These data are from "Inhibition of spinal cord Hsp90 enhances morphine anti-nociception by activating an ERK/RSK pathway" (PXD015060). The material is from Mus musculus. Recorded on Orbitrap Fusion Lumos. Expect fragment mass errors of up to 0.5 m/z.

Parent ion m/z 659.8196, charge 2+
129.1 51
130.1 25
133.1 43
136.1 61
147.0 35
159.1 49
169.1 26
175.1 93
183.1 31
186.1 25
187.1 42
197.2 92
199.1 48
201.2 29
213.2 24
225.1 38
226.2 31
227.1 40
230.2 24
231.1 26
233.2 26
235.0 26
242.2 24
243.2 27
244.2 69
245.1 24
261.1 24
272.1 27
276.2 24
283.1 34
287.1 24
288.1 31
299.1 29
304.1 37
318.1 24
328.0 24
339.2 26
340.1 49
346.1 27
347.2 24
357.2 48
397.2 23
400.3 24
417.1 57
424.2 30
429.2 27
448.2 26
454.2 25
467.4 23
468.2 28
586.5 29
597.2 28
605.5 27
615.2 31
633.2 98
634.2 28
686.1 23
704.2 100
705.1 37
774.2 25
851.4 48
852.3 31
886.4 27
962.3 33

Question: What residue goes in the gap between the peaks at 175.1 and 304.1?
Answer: The gap is 129.0, which matches glutamate (E), residue mass 129.0.

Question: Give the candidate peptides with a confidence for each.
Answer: (-17.03)-QIDQFASEIER
How sure: very high
Other contenders: none found

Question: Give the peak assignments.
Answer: 175.1 y1, 197.2 a2, 225.1 b2, 287.1 y2-NH3, 304.1 y2, 340.1 b3, 400.3 y3-NH3, 417.1 y3, 468.2 b4, 597.2 b5-H2O, 615.2 b5, 633.2 y5, 634.2 y5 13C, 686.1 b6, 704.2 y6, 705.1 y6 13C, 851.4 y7, 852.3 y7 13C

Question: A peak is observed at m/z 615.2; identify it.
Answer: mz=615.2; ion=b5; description=the first 5 residues (QIDQF), charge 1+

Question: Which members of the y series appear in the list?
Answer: y1, y2, y3, y5, y6 and y7.

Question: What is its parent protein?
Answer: Dehydrogenase/reductase SDR family member 6 (Bdh2, Q8JZV9), residues 64 to 74.